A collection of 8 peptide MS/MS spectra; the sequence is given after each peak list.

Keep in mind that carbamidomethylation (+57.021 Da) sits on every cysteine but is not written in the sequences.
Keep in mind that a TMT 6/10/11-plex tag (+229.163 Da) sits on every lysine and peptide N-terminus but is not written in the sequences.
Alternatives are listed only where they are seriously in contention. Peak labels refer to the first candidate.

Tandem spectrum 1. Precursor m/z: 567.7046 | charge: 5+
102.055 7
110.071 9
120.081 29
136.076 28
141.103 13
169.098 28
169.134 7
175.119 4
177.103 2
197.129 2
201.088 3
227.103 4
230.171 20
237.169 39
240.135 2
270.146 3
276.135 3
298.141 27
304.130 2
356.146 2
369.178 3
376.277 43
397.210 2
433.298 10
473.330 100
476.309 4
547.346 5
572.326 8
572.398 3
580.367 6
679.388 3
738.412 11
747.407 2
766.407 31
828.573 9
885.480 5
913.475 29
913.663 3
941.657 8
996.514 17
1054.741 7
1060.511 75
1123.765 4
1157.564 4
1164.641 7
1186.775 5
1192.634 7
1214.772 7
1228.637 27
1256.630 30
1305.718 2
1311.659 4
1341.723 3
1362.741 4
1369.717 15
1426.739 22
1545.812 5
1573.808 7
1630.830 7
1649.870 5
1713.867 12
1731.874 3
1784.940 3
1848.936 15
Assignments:
mz,ion
376.277,y1 +K
473.330,y2 +P
237.169,y2++
572.398,y3 +V
572.326,b3 +LND
766.407,b5 +GH
913.475,b6 +F
1060.511,b7 +M(ox)
1157.564,b8 +P
1256.630,b9 +V
1369.717,b10 +L
1426.739,b11 +G
1573.808,b12 +F
1630.830,b13 +G
1731.874,b14 +T
996.514,b7-CH4SO
1192.634,b9-CH4SO
1305.718,b10-CH4SO
1362.741,b11-CH4SO
1713.867,b14-H2O
738.412,a5
885.480,a6
1228.637,a9
1341.723,a10
1545.812,a12
141.103,internal-AP-CO
169.098,internal-AP
169.134,internal-PV-CO
197.129,internal-PV
201.088,internal-AE
240.135,internal-APA
298.141,internal-PAE
369.178,internal-APAE
397.210,internal-PAEV
102.055,E immonium
110.071,H immonium
120.081,F immonium
136.076,Y immonium
230.171,cleaved tag
Possible sequences:
- LNDGHFM(ox)PVLGFGTYAPAEVPK | 99%

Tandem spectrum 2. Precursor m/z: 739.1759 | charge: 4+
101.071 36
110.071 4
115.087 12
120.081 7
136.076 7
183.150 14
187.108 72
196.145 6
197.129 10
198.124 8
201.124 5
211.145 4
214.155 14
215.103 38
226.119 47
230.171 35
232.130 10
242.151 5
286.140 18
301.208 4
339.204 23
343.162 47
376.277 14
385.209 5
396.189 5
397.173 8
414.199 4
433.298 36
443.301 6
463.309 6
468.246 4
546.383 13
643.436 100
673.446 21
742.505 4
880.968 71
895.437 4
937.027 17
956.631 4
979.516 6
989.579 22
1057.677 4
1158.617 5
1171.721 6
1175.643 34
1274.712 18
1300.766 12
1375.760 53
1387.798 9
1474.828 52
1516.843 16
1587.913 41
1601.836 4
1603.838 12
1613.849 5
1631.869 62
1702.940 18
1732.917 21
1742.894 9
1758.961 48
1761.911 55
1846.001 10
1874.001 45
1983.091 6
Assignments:
mz,ion
376.277,y1 +K
433.298,y2 +G
546.383,y3 +I
643.436,y4 +P
742.505,y5 +V
301.208,b1 +A
443.301,b4++ +QVK
956.631,b5 +A
1057.677,b6 +T
1171.721,b7 +N
1300.766,b8 +E
1387.798,b9 +S
1516.843,b10 +E
1631.869,b11 +D
1874.001,b13 +EI
1613.849,b11-H2O
1742.894,b12-H2O
1846.001,a13
339.204,internal-IPQ
468.246,internal-EIPQ
101.071,Q immonium
230.171,cleaved tag
Possible sequences:
- AQVKATNESEDEIPQLVPIGK | 99%

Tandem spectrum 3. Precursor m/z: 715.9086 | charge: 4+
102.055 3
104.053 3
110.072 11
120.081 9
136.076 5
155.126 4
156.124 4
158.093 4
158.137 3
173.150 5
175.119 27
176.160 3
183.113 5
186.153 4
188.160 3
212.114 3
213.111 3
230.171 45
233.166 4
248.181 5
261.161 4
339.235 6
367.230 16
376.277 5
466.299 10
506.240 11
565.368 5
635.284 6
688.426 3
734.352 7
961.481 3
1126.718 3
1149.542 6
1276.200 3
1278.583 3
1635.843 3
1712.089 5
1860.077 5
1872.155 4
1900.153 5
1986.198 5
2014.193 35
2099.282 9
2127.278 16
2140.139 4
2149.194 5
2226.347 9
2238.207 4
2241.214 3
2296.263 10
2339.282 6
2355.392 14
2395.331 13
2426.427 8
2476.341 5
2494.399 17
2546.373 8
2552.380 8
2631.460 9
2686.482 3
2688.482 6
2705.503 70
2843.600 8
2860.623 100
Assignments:
mz,ion
175.119,y1 +R
506.240,y4 +AME
635.284,y5 +E
734.352,y6 +V
961.481,y8 +NI
1149.542,y10 +GM
1278.583,y11 +E
1635.843,y12 +K
2149.194,y15 +GKV
2296.263,y16 +F
2395.331,y17 +V
2494.399,y18 +V
367.230,b1 +H
466.299,b2 +V
565.368,b3 +V
1126.718,b6 +FGK
1712.089,b9 +VKE
1900.153,b11 +GM
2014.193,b12 +N
2127.278,b13 +I
2226.347,b14 +V
2355.392,b15 +E
2426.427,b16 +A
158.093,y1-NH3
339.235,a1
1872.155,a11
1986.198,a12
2099.282,a13
2860.623,precursor
102.055,E immonium
104.053,M immonium
110.072,H immonium
120.081,F immonium
230.171,cleaved tag
Possible sequences:
- HVVFGKVKEGMNIVEAMER | 99%

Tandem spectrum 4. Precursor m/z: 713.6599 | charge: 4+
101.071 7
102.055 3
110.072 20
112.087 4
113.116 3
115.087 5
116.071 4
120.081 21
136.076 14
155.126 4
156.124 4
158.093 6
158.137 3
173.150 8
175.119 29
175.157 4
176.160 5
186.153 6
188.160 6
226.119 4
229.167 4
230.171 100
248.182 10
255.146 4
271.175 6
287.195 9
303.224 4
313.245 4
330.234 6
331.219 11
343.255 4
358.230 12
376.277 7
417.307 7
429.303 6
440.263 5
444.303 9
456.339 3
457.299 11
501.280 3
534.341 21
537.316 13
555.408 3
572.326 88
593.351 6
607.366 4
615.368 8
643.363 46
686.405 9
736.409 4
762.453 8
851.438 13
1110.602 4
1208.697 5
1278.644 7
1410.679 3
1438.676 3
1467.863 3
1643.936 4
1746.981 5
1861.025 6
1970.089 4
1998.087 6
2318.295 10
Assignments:
mz,ion
175.119,y1 +R
534.341,y4 +VFL
762.453,y6 +LD
1643.936,y12
331.219,b1 +T
444.303,b2 +L
607.366,b3 +Y
736.409,b4 +E
851.438,b5 +D
1208.697,b6 +K
2318.295,b14
158.093,y1-NH3
271.175,y2-NH3
303.224,a1
102.055,E immonium
112.087,R-NH3 immonium
120.081,F immonium
136.076,Y immonium
230.171,cleaved tag
Possible sequences:
- TLYEDKPPNTKDLDVFLR | 99%

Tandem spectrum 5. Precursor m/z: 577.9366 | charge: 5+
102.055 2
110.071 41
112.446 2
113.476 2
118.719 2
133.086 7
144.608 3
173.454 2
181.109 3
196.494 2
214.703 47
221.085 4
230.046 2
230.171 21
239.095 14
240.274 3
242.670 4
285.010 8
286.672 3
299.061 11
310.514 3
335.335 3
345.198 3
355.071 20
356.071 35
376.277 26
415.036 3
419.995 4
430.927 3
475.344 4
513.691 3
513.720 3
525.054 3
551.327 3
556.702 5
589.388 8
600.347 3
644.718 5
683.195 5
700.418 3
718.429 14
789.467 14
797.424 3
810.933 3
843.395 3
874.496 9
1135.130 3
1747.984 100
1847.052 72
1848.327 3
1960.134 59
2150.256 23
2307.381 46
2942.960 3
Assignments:
mz,ion
376.277,y1 +K
475.344,y2 +V
589.388,y3 +N
718.429,y4 +E
789.467,y5 +A
345.198,b1 +D
1747.984,b9
874.496,b9++
1847.052,b10 +V
1960.134,b11 +L
700.418,y4-H2O
102.055,E immonium
110.071,H immonium
230.171,cleaved tag
Possible sequences:
- DETKKTQNDVLHAENVK | 99%

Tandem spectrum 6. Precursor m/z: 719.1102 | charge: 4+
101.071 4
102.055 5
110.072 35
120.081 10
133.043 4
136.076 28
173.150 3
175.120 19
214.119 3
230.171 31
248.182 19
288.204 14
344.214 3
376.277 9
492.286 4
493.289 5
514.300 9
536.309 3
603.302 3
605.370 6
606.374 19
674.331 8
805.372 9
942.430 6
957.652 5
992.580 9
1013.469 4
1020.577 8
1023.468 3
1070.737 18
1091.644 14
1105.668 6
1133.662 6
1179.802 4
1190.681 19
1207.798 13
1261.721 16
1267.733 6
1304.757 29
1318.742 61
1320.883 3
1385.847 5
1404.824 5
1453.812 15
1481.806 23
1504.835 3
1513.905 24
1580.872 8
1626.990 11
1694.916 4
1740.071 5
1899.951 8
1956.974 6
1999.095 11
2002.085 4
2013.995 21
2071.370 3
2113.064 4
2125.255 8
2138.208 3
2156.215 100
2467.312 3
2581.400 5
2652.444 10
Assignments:
mz,ion
175.120,y1 +R
603.302,y4 +QHY
1023.468,y8
992.580,b7
1091.644,b8 +V
1304.757,b10 +VN
101.071,Q immonium
102.055,E immonium
110.072,H immonium
120.081,F immonium
133.043,C(cam) immonium
136.076,Y immonium
230.171,cleaved tag
Possible sequences:
- YRGSVSLVVNVASECGFTDQHYR | 90%

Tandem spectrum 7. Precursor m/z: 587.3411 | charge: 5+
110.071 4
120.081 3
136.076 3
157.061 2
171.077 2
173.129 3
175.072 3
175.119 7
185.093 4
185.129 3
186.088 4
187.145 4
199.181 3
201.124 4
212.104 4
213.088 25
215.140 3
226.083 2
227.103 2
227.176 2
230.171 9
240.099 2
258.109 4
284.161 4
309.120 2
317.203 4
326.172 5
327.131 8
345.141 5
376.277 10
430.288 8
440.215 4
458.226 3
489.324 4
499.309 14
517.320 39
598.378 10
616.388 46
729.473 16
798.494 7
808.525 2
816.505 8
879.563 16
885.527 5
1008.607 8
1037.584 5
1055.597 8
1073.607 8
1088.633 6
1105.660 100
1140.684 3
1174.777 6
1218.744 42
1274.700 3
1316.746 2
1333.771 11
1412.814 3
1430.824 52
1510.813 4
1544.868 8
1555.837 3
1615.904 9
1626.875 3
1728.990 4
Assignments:
mz,ion
175.119,y1 +R
808.525,y4 +YKL
879.563,y5 +A
1008.607,y6 +E
1105.660,y7 +P
1218.744,y8 +I
1333.771,y9 +D
1430.824,y10 +P
1544.868,y11 +N
1615.904,y12 +A
1728.990,y13 +I
317.203,b1 +S
430.288,b2 +L
517.320,b3 +S
616.388,b4 +V
729.473,b5 +L
816.505,b6 +S
1088.633,y7-NH3
1316.746,y9-NH3
1412.814,y10-H2O
499.309,b3-H2O
598.378,b4-H2O
798.494,b6-H2O
885.527,b7-H2O
1073.607,b9-H2O
489.324,a3
157.061,internal-SS-H2O
173.129,internal-LS-CO
175.072,internal-SS
185.093,internal-PD-CO
185.129,internal-IA
186.088,internal-AN
187.145,internal-TI-CO
199.181,internal-II-CO
201.124,internal-LS
212.104,internal-NP
213.088,internal-PD
215.140,internal-TI
227.103,internal-PE
227.176,internal-II
326.172,internal-PDI
327.131,internal-NPD
440.215,internal-NPDI
136.076,Y immonium
230.171,cleaved tag
Possible sequences:
- SLSVLSSSTIIANPDIPEAYKLR | 99%

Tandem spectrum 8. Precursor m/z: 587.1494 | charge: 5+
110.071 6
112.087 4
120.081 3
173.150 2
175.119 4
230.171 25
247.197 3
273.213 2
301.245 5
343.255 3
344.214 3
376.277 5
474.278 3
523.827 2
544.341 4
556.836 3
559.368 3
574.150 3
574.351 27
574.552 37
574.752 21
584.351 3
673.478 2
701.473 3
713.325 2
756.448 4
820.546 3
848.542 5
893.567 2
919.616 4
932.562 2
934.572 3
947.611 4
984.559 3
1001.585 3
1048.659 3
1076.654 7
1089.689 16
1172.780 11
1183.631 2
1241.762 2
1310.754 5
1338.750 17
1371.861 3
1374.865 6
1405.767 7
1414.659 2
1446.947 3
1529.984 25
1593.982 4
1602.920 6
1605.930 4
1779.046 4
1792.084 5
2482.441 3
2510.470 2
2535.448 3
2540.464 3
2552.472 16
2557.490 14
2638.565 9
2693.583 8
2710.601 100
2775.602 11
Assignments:
mz,ion
376.277,y1 +K
893.567,y3 +CK
1089.689,y5 +PV
1446.947,y6 +K
1593.982,y7 +M(ox)
344.214,b1 +N
701.473,b2 +K
848.542,b3 +F
947.611,b4 +V
1076.654,b5 +E
1338.750,b7 +FD
1529.984,y7-CH4SO
1792.084,y9-CH4SO
984.559,y10-NH3++
1779.046,b9-CH4SO
673.478,a2
820.546,a3
919.616,a4
1048.659,a5
1310.754,a7
574.351,precursor-CH4SO^5
120.081,F immonium
230.171,cleaved tag
574.552,precursor-CH4SO^5 13C
574.752,precursor-CH4SO^5 13C2
Possible sequences:
- NKFVEFDM(ox)KPVCKK | 99%

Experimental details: Source species: Homo sapiens. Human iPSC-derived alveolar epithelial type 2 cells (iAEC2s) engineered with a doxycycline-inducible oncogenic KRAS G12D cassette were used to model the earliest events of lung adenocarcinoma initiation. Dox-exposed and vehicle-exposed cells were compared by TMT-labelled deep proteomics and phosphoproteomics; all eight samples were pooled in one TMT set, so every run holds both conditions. Digestion protease: trypsin. MS instrument: Q Exactive HF-X. Processing: isotope clusters collapsed and converted to charge 1; other peaks left as measured.